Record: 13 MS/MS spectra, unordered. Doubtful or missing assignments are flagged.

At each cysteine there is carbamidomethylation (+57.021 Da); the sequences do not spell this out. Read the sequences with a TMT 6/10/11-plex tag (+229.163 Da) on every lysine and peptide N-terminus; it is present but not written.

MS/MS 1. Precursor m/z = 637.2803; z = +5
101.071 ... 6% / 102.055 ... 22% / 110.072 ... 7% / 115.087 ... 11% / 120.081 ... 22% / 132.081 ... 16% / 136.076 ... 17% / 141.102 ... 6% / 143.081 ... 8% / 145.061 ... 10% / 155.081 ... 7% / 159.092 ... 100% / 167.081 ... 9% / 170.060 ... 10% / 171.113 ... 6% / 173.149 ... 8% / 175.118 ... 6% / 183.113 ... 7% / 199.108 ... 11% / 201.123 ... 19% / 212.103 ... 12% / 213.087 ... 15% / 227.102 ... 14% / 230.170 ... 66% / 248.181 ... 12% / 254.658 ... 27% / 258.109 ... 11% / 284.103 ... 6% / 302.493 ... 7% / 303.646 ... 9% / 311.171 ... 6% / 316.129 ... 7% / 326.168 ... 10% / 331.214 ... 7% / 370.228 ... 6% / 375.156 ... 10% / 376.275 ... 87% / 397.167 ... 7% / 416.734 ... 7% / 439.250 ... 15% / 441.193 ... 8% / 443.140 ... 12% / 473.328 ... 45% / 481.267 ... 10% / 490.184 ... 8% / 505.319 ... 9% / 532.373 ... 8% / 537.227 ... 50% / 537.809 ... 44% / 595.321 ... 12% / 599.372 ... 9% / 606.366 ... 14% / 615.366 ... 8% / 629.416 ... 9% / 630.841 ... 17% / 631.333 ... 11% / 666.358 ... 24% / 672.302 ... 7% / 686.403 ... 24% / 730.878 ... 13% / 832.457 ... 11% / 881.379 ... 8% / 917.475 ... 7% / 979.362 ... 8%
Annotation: none
Ranking: no peptide assigned

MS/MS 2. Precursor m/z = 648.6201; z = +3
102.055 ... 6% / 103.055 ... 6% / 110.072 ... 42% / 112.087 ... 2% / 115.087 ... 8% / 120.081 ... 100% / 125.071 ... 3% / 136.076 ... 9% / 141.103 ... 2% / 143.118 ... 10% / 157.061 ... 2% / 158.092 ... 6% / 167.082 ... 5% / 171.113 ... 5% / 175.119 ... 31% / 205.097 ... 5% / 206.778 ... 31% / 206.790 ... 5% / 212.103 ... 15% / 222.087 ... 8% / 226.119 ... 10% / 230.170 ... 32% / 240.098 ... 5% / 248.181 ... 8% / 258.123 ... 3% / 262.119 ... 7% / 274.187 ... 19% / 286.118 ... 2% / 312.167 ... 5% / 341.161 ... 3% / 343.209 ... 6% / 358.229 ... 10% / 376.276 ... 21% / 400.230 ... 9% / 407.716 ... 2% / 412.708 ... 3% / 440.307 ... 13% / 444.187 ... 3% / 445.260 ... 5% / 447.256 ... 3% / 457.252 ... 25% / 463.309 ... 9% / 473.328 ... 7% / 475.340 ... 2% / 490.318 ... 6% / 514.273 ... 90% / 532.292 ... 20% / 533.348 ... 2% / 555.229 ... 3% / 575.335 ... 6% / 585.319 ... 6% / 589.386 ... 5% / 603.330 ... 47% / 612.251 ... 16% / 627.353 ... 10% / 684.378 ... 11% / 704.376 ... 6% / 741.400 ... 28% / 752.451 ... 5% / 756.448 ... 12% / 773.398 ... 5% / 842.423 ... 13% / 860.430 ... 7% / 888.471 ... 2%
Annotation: 175.119 (y1); 274.187 (y2); 555.229 (y5); 612.251 (y6); 358.229 (b1); 445.260 (b2); 532.292 (b3); 603.330 (b4); 704.376 (b5); 158.092 (y1-NH3); 343.209 (y3-H3PO4); 400.230 (y4-H3PO4); 457.252 (y5-H3PO4); 627.353 (y7-H3PO4); 684.378 (y8-H3PO4); 741.400 (y9-H3PO4); 888.471 (y10-H3PO4); 585.319 (b4-H2O); 773.398 (b6-H3PO4); 860.430 (b7-H3PO4); 575.335 (a4); 143.118 (GL-CO internal); 171.113 (GL internal); 205.097 (FG internal); 262.119 (FGG internal); 112.087 (imm R-NH3); 120.081 (imm F); 230.170 (intact tag)
Ranking:
#1 QSSATS[+79.9663]SFGGLGGGS[+79.9663]VR	tentative, 60%
#2 QSSATSS[+79.9663]FGGLGGGS[+79.9663]VR	doubtful, 35%
Too few site-determining ions to place the modification firmly.
Organism: Homo sapiens

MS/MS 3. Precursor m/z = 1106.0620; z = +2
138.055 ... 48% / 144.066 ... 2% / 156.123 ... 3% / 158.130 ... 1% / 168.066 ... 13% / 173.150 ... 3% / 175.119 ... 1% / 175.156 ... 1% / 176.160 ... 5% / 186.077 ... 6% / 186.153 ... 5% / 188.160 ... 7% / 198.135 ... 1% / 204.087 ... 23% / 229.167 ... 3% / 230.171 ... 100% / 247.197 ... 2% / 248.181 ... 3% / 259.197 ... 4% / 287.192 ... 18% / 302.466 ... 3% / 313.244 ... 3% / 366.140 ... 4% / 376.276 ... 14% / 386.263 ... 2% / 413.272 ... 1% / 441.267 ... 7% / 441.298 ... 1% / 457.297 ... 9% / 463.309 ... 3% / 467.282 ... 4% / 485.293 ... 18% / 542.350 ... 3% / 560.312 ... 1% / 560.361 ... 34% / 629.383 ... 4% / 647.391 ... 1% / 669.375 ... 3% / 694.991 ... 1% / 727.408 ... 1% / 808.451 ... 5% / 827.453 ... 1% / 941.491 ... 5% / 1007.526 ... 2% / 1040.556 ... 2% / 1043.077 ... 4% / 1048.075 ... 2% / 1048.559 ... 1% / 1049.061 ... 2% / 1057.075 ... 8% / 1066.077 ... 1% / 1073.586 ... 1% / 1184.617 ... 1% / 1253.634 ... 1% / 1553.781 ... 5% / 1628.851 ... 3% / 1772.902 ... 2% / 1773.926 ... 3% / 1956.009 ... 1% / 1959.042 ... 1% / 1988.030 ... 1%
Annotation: 376.276 (y1); 463.309 (y2); 560.361 (y3); 647.391 (y4); 287.192 (b1); 485.293 (b3); 669.375 (b5); 827.453 (b7); 941.491 (b8); 1040.556 (b9); 1184.617 (b11); 542.350 (y3-H2O); 629.383 (y4-H2O); 1073.586 (y9-H3PO4); 1628.851 (y15-H3PO4); 467.282 (b3-H2O); 1253.634 (b12-H3PO4); 1553.781 (b15-H3PO4); 259.197 (a1); 457.297 (a3); 1057.075 (precursor-H3PO4²⁺); 230.171 (intact tag)
Ranking:
#1 GPTPSGTNVGSS[+79.9663]GRSPSK	tentative, 50%
#2 GPTPSGTNVGSSGRS[+79.9663]PSK	tentative, 40%
#3 GPTPSGTNVGS[+79.9663]SGRSPSK	doubtful, 5%
Too few site-determining ions to place the modification firmly.
Organism: Homo sapiens

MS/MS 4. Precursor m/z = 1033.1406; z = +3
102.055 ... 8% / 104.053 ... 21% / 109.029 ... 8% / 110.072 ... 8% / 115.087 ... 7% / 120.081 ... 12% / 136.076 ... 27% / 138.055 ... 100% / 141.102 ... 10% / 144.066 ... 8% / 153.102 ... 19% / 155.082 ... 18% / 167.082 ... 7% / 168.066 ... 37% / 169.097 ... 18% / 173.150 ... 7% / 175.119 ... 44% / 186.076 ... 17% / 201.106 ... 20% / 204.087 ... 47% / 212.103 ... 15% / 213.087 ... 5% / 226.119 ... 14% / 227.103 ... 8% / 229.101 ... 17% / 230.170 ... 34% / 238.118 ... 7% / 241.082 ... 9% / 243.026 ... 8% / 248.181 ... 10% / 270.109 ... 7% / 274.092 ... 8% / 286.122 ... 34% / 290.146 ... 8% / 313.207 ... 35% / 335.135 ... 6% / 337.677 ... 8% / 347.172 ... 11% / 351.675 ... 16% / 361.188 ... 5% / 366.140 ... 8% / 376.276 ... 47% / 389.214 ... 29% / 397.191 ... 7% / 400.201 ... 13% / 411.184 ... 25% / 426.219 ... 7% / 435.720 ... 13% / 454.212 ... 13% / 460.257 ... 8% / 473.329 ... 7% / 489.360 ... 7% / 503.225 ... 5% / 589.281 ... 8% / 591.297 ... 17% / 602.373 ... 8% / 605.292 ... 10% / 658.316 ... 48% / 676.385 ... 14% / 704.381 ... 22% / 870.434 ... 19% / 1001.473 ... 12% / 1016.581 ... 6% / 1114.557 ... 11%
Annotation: none
Ranking: none found

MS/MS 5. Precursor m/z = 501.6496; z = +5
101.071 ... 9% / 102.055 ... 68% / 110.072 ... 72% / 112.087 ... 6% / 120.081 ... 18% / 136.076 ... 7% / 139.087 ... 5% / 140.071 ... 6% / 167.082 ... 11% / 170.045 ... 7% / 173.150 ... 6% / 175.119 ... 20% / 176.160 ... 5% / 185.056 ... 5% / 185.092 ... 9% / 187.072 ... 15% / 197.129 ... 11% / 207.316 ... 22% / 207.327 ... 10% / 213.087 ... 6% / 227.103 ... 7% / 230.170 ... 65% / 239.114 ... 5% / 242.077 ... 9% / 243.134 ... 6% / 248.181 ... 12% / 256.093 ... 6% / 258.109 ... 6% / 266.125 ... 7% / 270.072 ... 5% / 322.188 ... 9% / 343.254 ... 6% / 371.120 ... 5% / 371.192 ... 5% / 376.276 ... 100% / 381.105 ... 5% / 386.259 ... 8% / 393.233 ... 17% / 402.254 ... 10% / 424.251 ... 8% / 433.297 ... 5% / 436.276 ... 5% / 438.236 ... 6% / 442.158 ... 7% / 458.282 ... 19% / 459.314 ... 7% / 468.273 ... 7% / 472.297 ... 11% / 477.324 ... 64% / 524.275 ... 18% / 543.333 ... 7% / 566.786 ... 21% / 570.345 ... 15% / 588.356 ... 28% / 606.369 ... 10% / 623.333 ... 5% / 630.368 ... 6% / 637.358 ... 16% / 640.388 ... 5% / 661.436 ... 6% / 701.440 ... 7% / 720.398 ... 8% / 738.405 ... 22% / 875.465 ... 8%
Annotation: none
Ranking: unidentified

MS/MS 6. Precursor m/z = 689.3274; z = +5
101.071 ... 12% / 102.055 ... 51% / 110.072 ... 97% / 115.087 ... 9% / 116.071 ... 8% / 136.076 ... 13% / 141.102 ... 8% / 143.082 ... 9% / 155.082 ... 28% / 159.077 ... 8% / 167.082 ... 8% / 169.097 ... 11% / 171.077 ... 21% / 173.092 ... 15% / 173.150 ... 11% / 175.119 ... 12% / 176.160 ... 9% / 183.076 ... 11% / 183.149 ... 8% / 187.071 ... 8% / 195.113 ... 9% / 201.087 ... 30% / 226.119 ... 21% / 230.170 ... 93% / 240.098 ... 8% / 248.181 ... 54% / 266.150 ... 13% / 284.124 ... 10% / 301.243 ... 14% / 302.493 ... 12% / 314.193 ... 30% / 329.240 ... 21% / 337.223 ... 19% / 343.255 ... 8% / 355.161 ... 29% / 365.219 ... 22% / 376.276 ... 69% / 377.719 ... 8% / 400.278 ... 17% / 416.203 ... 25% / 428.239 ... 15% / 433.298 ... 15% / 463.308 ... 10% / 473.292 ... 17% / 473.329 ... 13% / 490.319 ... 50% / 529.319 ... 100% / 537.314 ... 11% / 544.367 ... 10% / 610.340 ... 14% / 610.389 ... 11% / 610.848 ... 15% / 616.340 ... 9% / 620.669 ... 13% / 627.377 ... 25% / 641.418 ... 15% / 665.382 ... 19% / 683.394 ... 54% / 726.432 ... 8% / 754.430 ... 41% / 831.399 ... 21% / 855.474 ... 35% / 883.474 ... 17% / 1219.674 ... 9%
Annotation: none
Ranking: none found

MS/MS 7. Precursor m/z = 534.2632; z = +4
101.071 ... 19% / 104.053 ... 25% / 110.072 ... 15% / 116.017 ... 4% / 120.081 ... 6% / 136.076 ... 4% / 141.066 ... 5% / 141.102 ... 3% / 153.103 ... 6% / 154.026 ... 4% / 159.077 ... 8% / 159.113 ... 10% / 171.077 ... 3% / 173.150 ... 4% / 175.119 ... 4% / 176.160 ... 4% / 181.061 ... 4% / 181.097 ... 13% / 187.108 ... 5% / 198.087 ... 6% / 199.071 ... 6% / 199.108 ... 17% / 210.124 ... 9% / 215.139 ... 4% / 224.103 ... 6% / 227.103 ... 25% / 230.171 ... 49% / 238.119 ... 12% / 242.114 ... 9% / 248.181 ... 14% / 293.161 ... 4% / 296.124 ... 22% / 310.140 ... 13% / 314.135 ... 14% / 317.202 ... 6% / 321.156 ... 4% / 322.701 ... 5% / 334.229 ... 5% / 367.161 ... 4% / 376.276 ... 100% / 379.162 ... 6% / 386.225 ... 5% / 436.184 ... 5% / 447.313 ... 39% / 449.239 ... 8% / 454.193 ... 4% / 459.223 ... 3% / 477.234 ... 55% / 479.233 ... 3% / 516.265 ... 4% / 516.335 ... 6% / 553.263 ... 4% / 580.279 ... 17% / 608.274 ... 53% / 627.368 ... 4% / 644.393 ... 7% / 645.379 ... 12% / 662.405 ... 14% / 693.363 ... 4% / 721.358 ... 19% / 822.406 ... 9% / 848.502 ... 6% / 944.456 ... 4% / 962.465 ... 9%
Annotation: 376.276 (y1); 447.313 (y2); 662.405 (y4); 848.502 (y6); 317.202 (b1); 477.234 (b2); 608.274 (b3); 721.358 (b4); 822.406 (b5); 516.335 (y3-H2O); 644.393 (y4-H2O); 645.379 (y4-NH3); 322.701 (y4-H2O²⁺); 459.223 (b2-H2O); 962.465 (b7-H3PO4); 449.239 (a2); 580.279 (a3); 693.363 (a4); 141.066 (TG-H2O internal); 159.077 (TG internal); 159.113 (SV-CO internal); 187.108 (SV internal); 199.108 (PE-CO internal); 215.139 (LT internal); 227.103 (PE internal); 296.124 (PES-H2O internal); 314.135 (PES internal); 101.071 (imm Q); 104.053 (imm M); 230.171 (intact tag)
Ranking:
#1 SCMLTGT[+79.9663]PESVQSAK	fairly confident, 95%
Cleavages seen: 9 of 14; Organism: Homo sapiens

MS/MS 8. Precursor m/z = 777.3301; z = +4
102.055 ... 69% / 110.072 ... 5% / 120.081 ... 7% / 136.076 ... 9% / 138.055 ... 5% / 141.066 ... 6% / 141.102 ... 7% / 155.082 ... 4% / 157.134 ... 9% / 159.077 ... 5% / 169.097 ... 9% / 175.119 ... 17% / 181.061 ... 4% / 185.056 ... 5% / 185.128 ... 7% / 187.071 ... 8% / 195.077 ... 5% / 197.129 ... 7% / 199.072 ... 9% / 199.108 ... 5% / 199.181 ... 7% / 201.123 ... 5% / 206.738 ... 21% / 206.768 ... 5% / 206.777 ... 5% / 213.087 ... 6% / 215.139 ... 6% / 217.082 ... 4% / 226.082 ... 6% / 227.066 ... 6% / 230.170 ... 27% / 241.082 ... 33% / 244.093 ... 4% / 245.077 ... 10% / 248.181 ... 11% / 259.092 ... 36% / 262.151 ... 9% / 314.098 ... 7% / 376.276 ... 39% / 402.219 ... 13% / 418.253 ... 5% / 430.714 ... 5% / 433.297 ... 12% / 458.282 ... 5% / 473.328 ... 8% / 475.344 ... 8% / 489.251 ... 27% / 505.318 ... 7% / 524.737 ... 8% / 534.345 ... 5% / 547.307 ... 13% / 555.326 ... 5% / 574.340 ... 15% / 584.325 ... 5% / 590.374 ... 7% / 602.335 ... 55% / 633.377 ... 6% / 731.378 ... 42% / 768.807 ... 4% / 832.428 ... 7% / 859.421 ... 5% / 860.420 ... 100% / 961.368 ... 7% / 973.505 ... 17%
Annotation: 175.119 (y1); 262.151 (y2); 418.253 (y3); 524.737 (y8²⁺); 768.807 (y12²⁺); 402.219 (b2); 489.251 (b3); 602.335 (b4); 731.378 (b5); 860.420 (b6); 973.505 (b7); 584.325 (b4-H2O); 574.340 (a4); 832.428 (a6); 102.055 (imm E); 230.170 (intact tag)
Ranking:
#1 GDSIEEILADS[+79.9663]EDEEDNEEEERSR at M+2	confident, 99%
Cleavages seen: 11 of 23; Organism: Homo sapiens

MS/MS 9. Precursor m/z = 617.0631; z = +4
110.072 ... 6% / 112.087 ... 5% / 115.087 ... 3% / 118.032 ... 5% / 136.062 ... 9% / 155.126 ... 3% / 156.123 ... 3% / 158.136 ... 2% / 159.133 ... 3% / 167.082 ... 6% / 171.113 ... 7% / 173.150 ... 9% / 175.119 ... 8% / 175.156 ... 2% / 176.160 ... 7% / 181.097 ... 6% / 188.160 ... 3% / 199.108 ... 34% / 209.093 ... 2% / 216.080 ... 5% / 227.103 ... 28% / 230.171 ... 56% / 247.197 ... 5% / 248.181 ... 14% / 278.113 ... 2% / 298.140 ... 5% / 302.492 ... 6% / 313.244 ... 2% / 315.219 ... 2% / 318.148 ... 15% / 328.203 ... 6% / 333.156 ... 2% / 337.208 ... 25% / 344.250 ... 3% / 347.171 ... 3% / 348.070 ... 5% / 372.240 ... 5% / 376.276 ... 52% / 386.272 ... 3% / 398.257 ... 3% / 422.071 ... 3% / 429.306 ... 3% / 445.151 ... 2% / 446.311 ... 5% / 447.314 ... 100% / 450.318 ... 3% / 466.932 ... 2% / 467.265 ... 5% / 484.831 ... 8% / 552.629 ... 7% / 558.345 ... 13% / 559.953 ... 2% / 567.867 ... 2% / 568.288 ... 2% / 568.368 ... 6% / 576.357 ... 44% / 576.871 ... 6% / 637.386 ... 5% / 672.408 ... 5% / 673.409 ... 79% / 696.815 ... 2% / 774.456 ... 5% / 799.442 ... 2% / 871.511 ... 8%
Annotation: 376.276 (y1); 447.314 (y2); 576.357 (y3); 673.409 (y4); 337.208 (y4²⁺); 774.456 (y5); 871.511 (y6); 568.288 (y8²⁺); 386.272 (b1); 450.318 (b3²⁺); 429.306 (y2-H2O); 558.345 (y3-H2O); 328.203 (y4-H2O²⁺); 484.831 (b4-H3PO4²⁺); 171.113 (PT-CO internal); 181.097 (PT-H2O internal); 199.108 (PT internal); 209.093 (PE-H2O internal); 227.103 (PE internal); 298.140 (PEA internal); 112.087 (imm R-NH3); 230.171 (intact tag)
Ranking:
#1 RKRS[+79.9663]PS[+79.9663]PS[+79.9663]PTPEAK	fairly confident, 90%
#2 RKRS[+79.9663]PSPS[+79.9663]PT[+79.9663]PEAK	doubtful, 5%
Too few site-determining ions to place the modification firmly.
Cleavages seen: 9 of 13; Organism: Homo sapiens

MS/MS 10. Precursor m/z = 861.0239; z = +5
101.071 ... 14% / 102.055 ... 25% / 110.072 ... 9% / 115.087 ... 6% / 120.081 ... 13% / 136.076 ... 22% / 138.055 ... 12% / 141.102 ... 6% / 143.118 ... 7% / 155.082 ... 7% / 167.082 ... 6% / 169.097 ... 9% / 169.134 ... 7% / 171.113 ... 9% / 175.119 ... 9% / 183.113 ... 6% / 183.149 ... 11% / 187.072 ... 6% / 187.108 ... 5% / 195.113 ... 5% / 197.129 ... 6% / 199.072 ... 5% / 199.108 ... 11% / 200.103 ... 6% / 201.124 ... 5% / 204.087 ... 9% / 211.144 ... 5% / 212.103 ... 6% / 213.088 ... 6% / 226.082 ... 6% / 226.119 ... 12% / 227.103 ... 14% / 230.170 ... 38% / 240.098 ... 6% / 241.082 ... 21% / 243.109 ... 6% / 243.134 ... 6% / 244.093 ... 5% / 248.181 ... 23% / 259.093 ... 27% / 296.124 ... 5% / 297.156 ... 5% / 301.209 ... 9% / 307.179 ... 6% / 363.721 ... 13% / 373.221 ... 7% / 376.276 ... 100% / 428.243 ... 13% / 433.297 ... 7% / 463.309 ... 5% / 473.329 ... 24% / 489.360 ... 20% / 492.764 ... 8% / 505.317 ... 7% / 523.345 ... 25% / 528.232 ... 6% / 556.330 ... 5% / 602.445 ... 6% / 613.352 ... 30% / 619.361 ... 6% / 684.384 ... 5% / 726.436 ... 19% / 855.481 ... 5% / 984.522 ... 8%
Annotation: none
Ranking: no reliable match

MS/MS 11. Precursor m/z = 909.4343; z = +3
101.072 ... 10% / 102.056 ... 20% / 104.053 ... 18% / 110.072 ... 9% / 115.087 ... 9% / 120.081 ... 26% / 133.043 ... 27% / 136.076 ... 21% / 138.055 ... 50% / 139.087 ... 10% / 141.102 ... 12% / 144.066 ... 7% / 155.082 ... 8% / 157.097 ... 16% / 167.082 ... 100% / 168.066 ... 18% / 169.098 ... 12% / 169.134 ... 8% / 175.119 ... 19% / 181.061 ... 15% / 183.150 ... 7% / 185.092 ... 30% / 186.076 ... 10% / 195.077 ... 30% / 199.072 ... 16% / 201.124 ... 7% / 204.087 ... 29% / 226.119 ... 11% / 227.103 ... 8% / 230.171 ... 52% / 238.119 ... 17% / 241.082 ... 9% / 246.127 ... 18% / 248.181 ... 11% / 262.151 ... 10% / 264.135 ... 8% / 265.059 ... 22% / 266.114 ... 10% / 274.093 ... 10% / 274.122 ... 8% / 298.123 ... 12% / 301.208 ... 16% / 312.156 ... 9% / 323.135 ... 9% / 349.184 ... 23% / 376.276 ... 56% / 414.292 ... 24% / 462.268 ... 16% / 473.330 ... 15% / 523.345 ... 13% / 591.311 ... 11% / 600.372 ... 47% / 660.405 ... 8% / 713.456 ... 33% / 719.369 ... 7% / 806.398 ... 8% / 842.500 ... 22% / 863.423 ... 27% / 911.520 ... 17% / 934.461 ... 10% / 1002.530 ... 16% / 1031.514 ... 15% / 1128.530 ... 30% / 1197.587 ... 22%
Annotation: none
Ranking: no peptide assigned

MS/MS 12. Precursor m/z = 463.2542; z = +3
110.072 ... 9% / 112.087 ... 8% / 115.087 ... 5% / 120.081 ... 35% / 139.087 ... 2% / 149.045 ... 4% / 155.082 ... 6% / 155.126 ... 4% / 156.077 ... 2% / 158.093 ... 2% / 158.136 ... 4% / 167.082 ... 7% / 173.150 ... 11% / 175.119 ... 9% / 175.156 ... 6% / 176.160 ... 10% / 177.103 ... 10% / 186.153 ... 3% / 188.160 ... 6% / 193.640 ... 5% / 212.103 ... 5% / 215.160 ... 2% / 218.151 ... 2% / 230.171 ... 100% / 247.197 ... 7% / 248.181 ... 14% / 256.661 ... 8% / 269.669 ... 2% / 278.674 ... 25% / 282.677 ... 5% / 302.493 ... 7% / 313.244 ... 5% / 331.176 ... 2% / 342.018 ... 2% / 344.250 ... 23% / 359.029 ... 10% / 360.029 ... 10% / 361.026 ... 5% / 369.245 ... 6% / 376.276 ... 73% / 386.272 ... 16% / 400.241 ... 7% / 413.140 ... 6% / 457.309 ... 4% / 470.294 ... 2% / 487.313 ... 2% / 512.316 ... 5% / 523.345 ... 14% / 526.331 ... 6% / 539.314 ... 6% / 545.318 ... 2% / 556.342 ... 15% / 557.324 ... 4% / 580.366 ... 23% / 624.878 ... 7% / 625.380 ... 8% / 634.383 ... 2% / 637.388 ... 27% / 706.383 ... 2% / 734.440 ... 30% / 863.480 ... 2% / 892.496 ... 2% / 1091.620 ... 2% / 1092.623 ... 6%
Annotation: 376.276 (y1); 523.345 (y2); 580.366 (y3); 637.388 (y4); 734.440 (y5); 386.272 (b1); 193.640 (b1²⁺); 470.294 (b2-NH3); 556.342 (b3-H3PO4); 278.674 (b3-H3PO4²⁺); 155.082 (PG internal); 212.103 (PGG internal); 112.087 (imm R-NH3); 120.081 (imm F); 230.171 (intact tag)
Ranking:
#1 RTS[+79.9663]PGGFK	confident, 99%
Cleavages seen: 6 of 7; Organism: Homo sapiens

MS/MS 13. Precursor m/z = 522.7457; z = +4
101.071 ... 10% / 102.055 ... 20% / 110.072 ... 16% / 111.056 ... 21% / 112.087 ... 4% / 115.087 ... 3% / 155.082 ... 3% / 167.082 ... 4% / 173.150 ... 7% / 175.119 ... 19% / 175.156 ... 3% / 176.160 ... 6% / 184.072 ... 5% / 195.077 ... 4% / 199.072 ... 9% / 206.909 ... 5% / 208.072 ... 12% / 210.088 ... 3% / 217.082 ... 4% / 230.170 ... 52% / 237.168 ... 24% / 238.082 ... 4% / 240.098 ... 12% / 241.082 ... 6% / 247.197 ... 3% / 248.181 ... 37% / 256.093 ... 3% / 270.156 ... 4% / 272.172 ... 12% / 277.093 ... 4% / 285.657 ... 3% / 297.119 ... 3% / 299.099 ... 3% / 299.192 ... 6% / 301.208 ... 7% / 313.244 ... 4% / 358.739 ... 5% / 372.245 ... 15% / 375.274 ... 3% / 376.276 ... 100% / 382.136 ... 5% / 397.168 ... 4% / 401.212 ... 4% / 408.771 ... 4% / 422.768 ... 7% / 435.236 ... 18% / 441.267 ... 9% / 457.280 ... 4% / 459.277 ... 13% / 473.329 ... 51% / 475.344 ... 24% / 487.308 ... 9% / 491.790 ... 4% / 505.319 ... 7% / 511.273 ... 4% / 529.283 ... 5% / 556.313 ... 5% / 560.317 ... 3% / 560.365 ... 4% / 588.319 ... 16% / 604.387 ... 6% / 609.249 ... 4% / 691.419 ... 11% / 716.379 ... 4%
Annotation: none
Ranking: no confident match

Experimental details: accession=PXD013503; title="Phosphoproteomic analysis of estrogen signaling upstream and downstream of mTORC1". The biological source of the sample is Homo sapiens. For these measurements the instrument was Q Exactive.